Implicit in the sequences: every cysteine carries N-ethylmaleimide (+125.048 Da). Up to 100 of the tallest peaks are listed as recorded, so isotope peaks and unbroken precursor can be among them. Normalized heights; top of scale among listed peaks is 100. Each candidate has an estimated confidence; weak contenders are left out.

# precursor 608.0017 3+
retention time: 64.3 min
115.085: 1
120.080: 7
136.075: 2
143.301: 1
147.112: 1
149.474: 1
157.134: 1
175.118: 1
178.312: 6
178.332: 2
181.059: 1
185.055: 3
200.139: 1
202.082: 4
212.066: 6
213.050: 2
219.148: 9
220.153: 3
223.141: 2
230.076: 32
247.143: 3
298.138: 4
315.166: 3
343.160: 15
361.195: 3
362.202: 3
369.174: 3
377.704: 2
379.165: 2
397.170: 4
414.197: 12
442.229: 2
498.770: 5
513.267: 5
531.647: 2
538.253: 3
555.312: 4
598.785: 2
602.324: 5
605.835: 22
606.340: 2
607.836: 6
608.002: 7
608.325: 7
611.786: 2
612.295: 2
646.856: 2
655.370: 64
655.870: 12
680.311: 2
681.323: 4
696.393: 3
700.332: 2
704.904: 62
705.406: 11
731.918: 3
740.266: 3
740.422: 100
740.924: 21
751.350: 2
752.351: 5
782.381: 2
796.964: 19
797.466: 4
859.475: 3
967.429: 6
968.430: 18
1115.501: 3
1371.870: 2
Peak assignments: y_1 +R (175.118) | y_7 2+ (377.704) | y_8 2+ +E (442.229) | y_9 2+ +L (498.770) | y_10 2+ +L (555.312) | y_11 2+ +T (605.835) | y_12 2+ +V (655.370) | y_13 2+ +V (704.904) | y_14 2+ +A (740.422) | y_15 2+ +I (796.964) | y_15 3+ (531.647) | b_2 +DN (230.076) | b_3 +I (343.160) | b_4 +A (414.197) | b_5 +V (513.267) | y_12-NH3 2+ (646.856) | y_13-NH3 2+ (696.393) | b_2-H2O (212.066) | b_2-NH3 (213.050) | b_4-NH3 (397.170) | a_2 (202.082) | a_3 (315.166) | parent-NH3 3+ (602.324) | parent 3+ (608.002) | y_11 2+ iso1 (606.340) | y_12 2+ iso1 (655.870) | y_13 2+ iso1 (705.406) | y_14 2+ iso1 (740.924) | y_15 2+ iso1 (797.466)
Top hit: DNIAVVTLLEHRASGAR
Match confidence: secure, 99%
PTMs: none; Chemical formula: C77H132N26O25; Theoretical neutral mass: 1820.9857 Da; Backbone bonds with an ion: 10 of 16; Measured neutral mass: 1820.983 Da

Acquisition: The study's record names Yarrowia lipolytica and Rhodotorula toruloides. Proteolysis was carried out with trypsin. Fragmentation = HCD.